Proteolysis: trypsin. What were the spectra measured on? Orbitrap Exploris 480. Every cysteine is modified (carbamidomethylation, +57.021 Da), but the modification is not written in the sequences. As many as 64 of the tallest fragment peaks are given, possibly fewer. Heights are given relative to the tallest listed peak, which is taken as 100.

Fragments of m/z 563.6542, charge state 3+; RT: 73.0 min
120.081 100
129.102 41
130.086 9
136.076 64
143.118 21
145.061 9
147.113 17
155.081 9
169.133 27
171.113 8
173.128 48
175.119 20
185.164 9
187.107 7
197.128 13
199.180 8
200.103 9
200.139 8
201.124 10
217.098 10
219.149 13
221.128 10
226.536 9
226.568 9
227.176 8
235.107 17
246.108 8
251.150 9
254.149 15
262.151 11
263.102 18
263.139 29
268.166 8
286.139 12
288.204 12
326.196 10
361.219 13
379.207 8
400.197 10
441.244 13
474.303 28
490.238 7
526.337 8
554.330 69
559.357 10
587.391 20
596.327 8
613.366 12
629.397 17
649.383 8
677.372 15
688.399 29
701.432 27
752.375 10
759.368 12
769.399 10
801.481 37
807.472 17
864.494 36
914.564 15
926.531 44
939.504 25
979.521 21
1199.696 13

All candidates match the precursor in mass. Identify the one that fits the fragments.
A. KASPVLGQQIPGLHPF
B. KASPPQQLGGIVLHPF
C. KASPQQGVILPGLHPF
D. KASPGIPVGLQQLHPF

Final answer: D, KASPGIPVGLQQLHPF.

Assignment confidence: secure
Annotation: 263.139 -> y2 | 400.197 -> y3 | 769.399 -> y6 | 939.504 -> y8 | 200.139 -> b2 | 441.244 -> b5 | 221.128 -> b5^2+ | 554.330 -> b6 | 326.196 -> b7^2+ | 807.472 -> b9 | 752.375 -> y6-17 | 526.337 -> a6 | 254.149 -> internal PVG | 268.166 -> internal PGI | 379.207 -> internal QLH | 120.081 -> imm(F)